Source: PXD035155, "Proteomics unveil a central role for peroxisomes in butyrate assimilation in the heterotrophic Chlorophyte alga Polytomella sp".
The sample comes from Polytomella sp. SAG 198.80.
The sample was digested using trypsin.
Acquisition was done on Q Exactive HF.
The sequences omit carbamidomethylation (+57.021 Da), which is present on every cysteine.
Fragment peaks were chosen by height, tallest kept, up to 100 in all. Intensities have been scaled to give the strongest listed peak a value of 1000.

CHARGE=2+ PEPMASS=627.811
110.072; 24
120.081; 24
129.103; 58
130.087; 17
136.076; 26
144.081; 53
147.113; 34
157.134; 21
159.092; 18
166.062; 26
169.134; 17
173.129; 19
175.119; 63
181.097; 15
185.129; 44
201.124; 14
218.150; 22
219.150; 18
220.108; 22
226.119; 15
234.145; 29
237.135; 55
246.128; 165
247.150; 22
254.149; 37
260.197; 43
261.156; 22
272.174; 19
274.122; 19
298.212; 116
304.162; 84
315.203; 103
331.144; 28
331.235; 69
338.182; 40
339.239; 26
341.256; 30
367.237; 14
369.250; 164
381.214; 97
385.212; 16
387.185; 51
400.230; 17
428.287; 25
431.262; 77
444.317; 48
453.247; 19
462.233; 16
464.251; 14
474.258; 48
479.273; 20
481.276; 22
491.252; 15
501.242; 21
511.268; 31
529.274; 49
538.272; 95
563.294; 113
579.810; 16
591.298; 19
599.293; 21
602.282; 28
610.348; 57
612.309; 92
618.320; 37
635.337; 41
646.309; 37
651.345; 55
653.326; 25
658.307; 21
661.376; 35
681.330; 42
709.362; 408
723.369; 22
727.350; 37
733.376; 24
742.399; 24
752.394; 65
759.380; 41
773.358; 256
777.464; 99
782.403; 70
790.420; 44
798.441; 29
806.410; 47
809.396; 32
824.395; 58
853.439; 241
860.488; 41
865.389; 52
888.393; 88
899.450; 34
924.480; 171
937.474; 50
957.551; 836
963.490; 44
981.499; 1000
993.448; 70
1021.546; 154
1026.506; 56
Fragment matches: y_9 = 981.499 | y_7 = 853.439 | y_8 = 924.480 | a_2 = 246.128 | y_6 = 752.394 | y_1 = 175.119 | y_5 = 651.345 | y_9-H2O = 963.490 | y_2 = 338.182 | b_3 = 331.144 | Y immonium = 136.076 | b_2 = 274.122 | y_9(2+) = 491.252
Candidate: CIGATTLAEYR
Confidence in the match: 99%
Elemental formula: C53H87N15O18S; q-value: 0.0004; Protein match: Clp R domain-containing protein (PPAR00522_LOCUS7673, A0A7S0V0Q9); Protein positions: 316-326; Residues whose order the peaks leave open: C1-I2, L7-E9